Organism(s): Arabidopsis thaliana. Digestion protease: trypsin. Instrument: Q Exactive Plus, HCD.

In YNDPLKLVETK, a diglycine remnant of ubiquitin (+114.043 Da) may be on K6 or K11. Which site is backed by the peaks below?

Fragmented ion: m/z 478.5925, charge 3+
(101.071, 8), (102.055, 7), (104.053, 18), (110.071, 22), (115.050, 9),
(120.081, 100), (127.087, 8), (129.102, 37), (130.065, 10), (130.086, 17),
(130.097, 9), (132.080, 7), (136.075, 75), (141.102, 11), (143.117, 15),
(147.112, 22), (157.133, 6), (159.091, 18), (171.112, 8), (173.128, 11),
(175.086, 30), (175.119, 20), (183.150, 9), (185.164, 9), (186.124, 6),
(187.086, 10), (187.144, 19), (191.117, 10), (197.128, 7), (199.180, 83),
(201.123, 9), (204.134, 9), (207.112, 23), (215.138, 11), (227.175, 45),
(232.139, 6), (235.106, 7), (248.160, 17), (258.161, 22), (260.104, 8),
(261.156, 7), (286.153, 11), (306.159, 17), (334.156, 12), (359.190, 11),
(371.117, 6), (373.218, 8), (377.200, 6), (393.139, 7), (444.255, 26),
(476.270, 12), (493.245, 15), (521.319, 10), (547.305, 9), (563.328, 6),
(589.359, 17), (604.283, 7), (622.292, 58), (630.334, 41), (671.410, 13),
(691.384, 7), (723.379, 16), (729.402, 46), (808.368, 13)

y1 at 147.112, y2 at 248.160 and y5 at 589.359 can be explained by K6 but not by K11. The modification lies on K6, hence YNDPLK(gg)LVETK.

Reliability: high
Marked peaks:
102.055	E immonium
129.102	y1-H2O
130.086	y1-NH3
136.075	Y immonium
147.112	y1
248.160	y2
260.104	b2-H2O
359.190	y3-H2O
377.200	y3
393.139	b3
476.270	y4
521.319	y8²⁺
589.359	y5